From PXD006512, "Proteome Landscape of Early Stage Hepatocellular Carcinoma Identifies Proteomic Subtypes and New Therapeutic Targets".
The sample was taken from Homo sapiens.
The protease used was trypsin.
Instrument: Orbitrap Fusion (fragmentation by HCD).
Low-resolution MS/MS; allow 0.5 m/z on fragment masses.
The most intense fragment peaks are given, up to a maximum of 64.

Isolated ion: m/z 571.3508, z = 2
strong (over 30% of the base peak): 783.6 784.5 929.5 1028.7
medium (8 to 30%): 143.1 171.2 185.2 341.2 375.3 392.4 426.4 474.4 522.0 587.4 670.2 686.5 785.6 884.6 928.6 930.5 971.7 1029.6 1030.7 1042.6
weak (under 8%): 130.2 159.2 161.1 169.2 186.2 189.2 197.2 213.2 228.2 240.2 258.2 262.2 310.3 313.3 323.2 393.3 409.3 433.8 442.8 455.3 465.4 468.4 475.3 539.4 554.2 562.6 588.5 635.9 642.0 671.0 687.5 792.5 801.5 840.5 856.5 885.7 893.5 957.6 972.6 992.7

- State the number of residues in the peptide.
  Residue count: 11.

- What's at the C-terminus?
  It is arginine (R).

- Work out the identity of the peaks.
  262.2: y2 | 375.3: y3 | 474.4: y4 | 587.4: y5 | 686.5: y6 | 783.6: y7 | 392.4: y7++ | 884.6: y8 | 442.8: y8++ | 971.7: y9 | 1028.7: y10 | 171.2: b2 | 258.2: b3 | 240.2: b3-H2O | 341.2: b4-H2O | 143.1: a2 | 588.5: y5 M+1 | 687.5: y6 M+1 | 784.5: y7 M+1 | 885.7: y8 M+1 | 972.6: y9 M+1 | 1029.6: y10 M+1

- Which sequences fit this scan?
  #1 IGSTPVLVLSR	0.99

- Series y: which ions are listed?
  y2, y3, y4, y5, y6, y7, y8, y9 and y10.

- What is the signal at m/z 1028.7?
  The m/z 1028.7 peak is y10, meaning the last 10 residues (GSTPVLVLSR), charge 1+.

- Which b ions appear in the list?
  b2 and b3.